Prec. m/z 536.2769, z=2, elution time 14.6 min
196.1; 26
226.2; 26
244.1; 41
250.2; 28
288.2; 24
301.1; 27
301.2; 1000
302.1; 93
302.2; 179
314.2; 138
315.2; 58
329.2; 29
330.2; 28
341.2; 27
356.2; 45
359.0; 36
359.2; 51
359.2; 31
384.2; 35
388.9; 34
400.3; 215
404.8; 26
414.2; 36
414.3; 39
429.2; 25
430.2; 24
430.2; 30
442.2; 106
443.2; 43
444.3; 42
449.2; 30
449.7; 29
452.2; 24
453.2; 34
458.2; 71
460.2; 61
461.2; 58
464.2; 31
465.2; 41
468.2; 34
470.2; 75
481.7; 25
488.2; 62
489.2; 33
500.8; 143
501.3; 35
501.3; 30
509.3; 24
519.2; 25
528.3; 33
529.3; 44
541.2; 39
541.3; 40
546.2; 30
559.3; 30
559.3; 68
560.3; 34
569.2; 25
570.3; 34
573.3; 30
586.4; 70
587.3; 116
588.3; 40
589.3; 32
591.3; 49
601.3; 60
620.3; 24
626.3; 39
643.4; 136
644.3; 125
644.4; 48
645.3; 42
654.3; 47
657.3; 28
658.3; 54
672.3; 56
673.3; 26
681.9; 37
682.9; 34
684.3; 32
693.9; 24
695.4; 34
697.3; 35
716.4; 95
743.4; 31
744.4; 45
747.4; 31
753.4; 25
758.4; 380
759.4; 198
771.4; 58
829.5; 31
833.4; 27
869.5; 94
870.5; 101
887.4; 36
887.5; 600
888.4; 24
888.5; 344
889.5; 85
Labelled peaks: 301.2 -> y3 +PGK | 400.3 -> y4 +V | 586.4 -> y5 +W | 643.4 -> y6 +G | 758.4 -> y7 +D | 887.5 -> y8 +E | 500.8 -> y9++ +I | 314.2 -> b3 +AIE | 429.2 -> b4 +D | 672.3 -> b6 +GW | 771.4 -> b7 +V | 626.3 -> y6-NH3 | 869.5 -> y8-H2O | 870.5 -> y8-NH3 | 468.2 -> b5-H2O | 654.3 -> b6-H2O | 753.4 -> b7-H2O | 673.3 -> b6 isotope | 759.4 -> y7 isotope | 888.4 -> y8 isotope
Likeliest peptide: AIEDGWVPGK (confident)
Calculated mass: 1070.5397 Da | Precursor error: -0.4 ppm | Share of listed intensity explained: 47% | Backbone bonds with an ion: 7 of 9 | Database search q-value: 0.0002 | Protein match: Ketol-acid reductoisomerase, mitochondrial (ILV5, P06168) | Taxon: Saccharomyces cerevisiae | Order not shown by the fragments: P8-K10

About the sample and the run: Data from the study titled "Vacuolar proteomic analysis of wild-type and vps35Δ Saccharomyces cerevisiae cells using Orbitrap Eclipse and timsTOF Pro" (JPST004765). Sample species: Saccharomyces cerevisiae. The sample: strain: BY4741; material: isolated vacuoles; genotype: wild type; time: stationary phase. Enzyme: trypsin. Low-resolution MS/MS; allow 0.5 m/z on fragment masses.